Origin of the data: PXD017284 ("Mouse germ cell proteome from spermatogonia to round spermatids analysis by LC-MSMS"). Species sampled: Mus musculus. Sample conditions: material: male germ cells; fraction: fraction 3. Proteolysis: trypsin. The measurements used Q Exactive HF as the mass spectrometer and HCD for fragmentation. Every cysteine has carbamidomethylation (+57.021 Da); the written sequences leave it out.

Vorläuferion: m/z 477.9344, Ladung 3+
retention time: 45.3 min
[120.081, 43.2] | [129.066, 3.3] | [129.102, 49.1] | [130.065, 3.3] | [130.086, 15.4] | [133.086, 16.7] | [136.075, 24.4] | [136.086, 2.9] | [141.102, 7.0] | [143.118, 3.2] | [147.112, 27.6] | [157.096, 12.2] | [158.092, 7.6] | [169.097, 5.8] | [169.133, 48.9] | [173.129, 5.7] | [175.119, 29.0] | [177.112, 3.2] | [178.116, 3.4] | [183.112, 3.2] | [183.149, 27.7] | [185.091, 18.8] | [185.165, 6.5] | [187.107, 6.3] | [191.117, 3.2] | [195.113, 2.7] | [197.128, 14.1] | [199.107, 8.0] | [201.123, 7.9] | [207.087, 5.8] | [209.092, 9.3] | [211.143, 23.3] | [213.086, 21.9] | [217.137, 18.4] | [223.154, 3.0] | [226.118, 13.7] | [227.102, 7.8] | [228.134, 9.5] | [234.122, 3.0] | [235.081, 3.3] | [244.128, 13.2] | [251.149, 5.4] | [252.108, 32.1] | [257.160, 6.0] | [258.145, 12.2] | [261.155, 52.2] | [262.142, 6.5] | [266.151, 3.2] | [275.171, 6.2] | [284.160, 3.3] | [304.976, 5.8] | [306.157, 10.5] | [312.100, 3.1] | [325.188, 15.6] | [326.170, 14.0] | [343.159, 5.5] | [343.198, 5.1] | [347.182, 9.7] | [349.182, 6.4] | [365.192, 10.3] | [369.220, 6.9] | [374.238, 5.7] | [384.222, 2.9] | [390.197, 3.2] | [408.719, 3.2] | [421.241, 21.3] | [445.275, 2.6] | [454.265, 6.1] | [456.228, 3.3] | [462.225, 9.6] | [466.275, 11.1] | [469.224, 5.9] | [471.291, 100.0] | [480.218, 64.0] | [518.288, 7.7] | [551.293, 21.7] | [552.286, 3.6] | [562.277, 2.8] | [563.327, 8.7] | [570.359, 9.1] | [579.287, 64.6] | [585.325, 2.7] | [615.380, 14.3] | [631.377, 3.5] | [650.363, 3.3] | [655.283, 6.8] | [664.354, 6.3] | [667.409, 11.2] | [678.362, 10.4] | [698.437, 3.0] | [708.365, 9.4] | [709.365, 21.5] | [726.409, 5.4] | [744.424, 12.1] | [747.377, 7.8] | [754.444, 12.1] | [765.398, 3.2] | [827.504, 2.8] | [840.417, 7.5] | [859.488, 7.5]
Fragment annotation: y1 +K at 147.112, y2 +N at 261.155, y3 +I at 374.238, y4 +P at 471.291, y5 +V at 570.359, y6 +P at 667.409, y7 +S at 754.444, b2 +HN at 252.108, b3 +L at 365.192, b4 +D at 480.218, b5 +V at 579.287, b6 +V at 678.362, y1-H2O at 129.102, y1-NH3 at 130.086, y2-NH3 at 244.128, y4-NH3 at 454.265, b2-NH3 at 235.081, b3-H2O at 347.182, b7-H2O at 747.377, a5 at 551.293, a6 at 650.363, int VSP-H2O at 266.151, int VSP at 284.160, int PIN at 325.188, int NLD at 343.159
Shortlist:
* HNLDVVSPVPINK | near certain, 99%
Calculated mass: 1430.7882 Da; Explained intensity: 44%; Bond coverage: 11 of 12; Measured neutral mass: 1430.781 Da